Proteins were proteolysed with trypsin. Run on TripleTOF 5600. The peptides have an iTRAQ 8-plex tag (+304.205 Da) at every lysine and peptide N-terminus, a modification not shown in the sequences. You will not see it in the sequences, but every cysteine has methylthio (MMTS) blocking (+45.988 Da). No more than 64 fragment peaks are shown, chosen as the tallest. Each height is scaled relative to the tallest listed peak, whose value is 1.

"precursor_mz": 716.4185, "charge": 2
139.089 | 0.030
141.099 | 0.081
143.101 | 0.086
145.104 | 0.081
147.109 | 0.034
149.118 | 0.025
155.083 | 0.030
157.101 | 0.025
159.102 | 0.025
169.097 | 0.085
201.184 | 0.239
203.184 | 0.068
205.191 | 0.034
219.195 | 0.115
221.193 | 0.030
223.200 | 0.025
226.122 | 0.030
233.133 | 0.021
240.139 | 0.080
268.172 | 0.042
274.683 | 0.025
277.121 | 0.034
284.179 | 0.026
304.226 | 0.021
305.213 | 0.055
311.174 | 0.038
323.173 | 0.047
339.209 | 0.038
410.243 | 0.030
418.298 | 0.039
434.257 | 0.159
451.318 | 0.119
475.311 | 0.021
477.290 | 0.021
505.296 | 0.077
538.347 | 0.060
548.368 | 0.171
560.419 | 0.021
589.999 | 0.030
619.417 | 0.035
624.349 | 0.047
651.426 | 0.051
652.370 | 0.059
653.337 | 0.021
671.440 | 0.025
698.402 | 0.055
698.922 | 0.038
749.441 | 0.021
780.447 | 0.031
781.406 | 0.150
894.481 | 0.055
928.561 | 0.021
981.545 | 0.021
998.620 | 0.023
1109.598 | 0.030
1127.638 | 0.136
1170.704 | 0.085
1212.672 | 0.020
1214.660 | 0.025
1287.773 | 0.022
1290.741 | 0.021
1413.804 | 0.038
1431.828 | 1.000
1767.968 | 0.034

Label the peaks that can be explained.
451.318 -> y1 +K | 538.347 -> y2 +S | 651.426 -> y3 +I | 434.257 -> b1 +E | 505.296 -> b2 +A | 652.370 -> b3 +F | 781.406 -> b4 +E | 894.481 -> b5 +I | 981.545 -> y6-NH3 | 477.290 -> a2 | 1431.828 -> precursor | 305.213 -> tag ion

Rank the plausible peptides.
EAFEISK
How sure: 99%

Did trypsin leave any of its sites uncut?
Zero missed sites.

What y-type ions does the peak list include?
y1, y2 and y3.

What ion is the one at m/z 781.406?
m/z 781.406 corresponds to b4, i.e. the first 4 residues (EAFE), charge 1+.

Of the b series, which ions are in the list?
b1, b2, b3, b4 and b5.